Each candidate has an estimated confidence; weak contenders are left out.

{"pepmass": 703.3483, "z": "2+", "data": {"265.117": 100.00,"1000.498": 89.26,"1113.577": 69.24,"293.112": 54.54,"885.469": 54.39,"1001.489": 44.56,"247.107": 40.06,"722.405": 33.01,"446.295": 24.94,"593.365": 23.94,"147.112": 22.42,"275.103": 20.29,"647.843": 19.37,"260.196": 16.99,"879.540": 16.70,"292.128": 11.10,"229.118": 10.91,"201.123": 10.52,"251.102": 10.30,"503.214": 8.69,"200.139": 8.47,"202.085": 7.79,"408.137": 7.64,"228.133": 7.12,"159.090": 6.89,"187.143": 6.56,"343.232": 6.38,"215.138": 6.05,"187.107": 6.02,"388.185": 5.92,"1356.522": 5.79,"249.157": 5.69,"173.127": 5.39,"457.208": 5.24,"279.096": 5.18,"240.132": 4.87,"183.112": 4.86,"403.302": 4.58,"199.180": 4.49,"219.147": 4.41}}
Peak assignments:
mz,ion
147.11,y1
260.20,y2
446.30,y4
593.37,y5
722.41,y6
885.47,y7
1000.50,y8
1113.58,y9
293.11,b2
275.10,b2-H2O
388.19,b3-H2O
503.21,b4-H2O
265.12,a2
187.11,int SV
201.12,int ID-CO
229.12,int ID
251.10,int DY-CO
279.10,int DY
408.14,int DYE
Potential peptides:
- EYIDYEFSVLK (99%)
Modifications: none | Precursor error: +0.5 ppm | Matched intensity: 72% | Species: Homo sapiens | Precursor neutral mass: 1404.682 Da | Order not shown by the fragments: E1-Y2, S8-V9

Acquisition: The specimen is from Homo sapiens. The sample: strain: HCT116; material: cells; treatment: doxorubicin and biotin; dose: doxorubicin 1 µM; biotin 50 µM; time: 24 h; medium: McCoy's 5A with dialyzed FBS; extract: streptavidin enrichment of biotinylated proteins. The proteins had been digested by trypsin. Note that the instrument was Q Exactive. Charge deconvolution was applied to those fragments whose charge was readable.